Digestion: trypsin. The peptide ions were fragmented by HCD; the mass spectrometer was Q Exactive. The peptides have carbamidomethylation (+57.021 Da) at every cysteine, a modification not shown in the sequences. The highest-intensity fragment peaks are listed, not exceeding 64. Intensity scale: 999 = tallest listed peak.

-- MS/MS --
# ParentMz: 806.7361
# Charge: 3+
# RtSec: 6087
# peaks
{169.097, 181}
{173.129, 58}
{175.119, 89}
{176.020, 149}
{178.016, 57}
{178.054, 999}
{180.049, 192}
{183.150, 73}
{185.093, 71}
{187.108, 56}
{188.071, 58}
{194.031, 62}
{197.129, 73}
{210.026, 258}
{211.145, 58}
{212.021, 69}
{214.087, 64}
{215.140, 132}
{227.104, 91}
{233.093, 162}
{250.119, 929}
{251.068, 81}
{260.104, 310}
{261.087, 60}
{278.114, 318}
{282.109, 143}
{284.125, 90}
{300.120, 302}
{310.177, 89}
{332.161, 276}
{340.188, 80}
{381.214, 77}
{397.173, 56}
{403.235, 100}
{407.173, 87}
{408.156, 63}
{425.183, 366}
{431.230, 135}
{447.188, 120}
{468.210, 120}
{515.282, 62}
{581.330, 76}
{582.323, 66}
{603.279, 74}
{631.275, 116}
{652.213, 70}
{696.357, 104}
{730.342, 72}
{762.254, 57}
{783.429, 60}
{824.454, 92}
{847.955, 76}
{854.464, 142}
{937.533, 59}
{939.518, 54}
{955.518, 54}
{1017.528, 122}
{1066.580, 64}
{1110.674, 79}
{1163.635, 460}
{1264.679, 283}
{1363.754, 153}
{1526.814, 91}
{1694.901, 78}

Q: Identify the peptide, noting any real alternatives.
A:
1) NYFPSDPAYVTPEIKDSLAYK | near certain, 99%

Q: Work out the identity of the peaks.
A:
250.119  a2
1163.635  y10
425.183  b3
278.114  b2
260.104  b2-H2O
300.120  int. PSD
1264.679  y11
332.161  int. FPS
169.097  int. PA
1363.754  y12
282.109  int. PSD-H2O
431.230  int. PAYV
468.210  int. PSDPA
447.188  int. FPSD
631.275  int. PSDPAY
696.357  y6
824.454  y7
227.104  int. PE
1526.814  y13
284.125  int. DPA
310.177  y2
407.173  b3-H2O
340.188  int. PEI
1694.901  y15
381.214  y3
581.330  y5
847.955  y15^2+
185.093  int. PS
582.323  y10^2+
1066.580  y9
408.156  b3-NH3
261.087  b2-NH3
937.533  y8
397.173  int. PSDP

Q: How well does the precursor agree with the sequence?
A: Theoretical m/z = 806.7336, thus error = +3.0 ppm.